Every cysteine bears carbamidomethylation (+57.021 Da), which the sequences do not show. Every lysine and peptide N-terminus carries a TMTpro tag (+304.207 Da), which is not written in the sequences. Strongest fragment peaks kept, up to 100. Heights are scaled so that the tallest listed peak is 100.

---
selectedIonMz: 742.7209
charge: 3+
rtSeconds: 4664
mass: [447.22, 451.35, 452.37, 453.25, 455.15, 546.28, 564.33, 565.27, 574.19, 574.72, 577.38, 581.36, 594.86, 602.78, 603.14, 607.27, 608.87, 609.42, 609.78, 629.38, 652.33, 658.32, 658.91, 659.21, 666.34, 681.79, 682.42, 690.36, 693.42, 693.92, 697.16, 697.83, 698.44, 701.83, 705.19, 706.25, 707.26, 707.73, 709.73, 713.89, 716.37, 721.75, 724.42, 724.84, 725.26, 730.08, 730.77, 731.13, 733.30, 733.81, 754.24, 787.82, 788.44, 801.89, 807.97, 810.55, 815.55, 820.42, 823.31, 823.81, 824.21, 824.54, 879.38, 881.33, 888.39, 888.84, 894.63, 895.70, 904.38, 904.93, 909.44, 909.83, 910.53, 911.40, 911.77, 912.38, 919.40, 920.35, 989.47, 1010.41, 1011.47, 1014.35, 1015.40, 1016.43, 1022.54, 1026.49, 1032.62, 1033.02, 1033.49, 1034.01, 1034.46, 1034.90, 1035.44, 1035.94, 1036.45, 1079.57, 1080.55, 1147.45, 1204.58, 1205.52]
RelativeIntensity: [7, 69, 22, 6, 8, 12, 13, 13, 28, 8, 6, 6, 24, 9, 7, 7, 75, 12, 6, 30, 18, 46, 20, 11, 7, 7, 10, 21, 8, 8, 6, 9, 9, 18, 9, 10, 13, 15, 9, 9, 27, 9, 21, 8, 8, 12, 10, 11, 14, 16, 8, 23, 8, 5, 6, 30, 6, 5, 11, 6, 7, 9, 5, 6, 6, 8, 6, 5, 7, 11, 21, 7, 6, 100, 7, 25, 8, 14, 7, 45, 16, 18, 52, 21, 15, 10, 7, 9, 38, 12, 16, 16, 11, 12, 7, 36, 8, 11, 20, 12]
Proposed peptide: YEAAAVLGHVSGDAFSATR 99%
Molecular formula: C92[13C]7H153N25[15N]2O31
Calculated monoisotopic mass: 2225.1401 Da
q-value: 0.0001
Taxon: Streptomyces formicae
Measured neutral mass: 2225.141 Da
Order not fixed by the main ion series: Y1-E2, A3-V6, G12-D13, F15-T18
Peak annotations:
y5: 581.36
y6: 652.33
y9: 911.40
y10: 1010.41
y11: 1147.45
y11^2+: 574.19
y12: 1204.58
y12^2+: 602.78
y17^2+: 815.55
b6: 909.44
b7: 1022.54
b8: 1079.57
b9^2+: 608.87
b10^2+: 658.32
b11^2+: 701.83
b13^2+: 787.82
b18^2+: 1026.49
y10 13C: 1011.47
b8 13C: 1080.55
y12 13C: 1205.52

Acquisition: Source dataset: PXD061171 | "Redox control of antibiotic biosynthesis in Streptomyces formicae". Taxon: Streptomyces formicae. The sample: material: whole-cell biomass; medium: SFM agar; time: 5 days growth. Proteins were cut into peptides with trypsin. Instrument = Orbitrap Eclipse; fragmentation = CID. Fragments were measured at unit resolution, so match them within 0.5 m/z.